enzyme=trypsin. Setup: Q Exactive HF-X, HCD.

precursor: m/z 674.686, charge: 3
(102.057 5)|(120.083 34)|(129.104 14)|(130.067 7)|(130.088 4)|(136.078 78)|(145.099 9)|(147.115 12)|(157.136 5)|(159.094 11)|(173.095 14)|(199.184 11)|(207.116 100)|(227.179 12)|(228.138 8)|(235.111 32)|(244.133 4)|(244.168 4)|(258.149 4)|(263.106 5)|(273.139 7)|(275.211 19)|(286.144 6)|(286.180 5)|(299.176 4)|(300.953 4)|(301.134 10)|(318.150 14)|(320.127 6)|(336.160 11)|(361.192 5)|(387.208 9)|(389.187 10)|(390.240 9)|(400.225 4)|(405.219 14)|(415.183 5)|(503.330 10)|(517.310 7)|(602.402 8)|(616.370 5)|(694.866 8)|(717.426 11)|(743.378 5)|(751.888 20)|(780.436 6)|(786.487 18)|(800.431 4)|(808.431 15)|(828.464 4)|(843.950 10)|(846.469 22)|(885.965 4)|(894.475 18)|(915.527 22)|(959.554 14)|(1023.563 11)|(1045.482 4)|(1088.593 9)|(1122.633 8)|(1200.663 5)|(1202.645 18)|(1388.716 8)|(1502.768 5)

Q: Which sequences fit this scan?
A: {"AYTAINWNEIEDVLDKK": "high"}

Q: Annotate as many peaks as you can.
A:
ion	m/z
imm E	102.057
y1-H2O+	129.104
y1-NH3+	130.088
imm Y	136.078
int(TA-CO)	145.099
y1+	147.115
imm W	159.094
int(TA)	173.095
a2+	207.116
int(IN)	228.138
b2+	235.111
int(DK)	244.133
int(NW-CO)	273.139
y2+	275.211
int(TAI)	286.180
int(AIN)	299.176
int(NW)	301.134
b3-H2O+	318.150
b3+	336.160
b4-H2O+	389.187
y3+	390.240
int(TAIN)	400.225
y4+	503.330
y11++	694.866
y6+	717.426
y12-NH3++	743.378
y12++	751.888
y13++	808.431
y7-H2O+	828.464
y14++	843.950
y7+	846.469
y15-NH3++	885.965
y15++	894.475
y8+	959.554
b9-H2O+	1045.482
y9+	1088.593
y10+	1202.645
y11+	1388.716
y12+	1502.768

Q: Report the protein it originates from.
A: Ribonucleoside-diphosphate reductase subunit beta (CNY62_10780, A0A291KHW6, Brochothrix thermosphacta), residues 34 to 50 (shared; other genes: 1).

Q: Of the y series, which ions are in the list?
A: y1, y2, y3, y4, y6, y7, y8, y9, y10, y11, y12, y13, y14 and y15.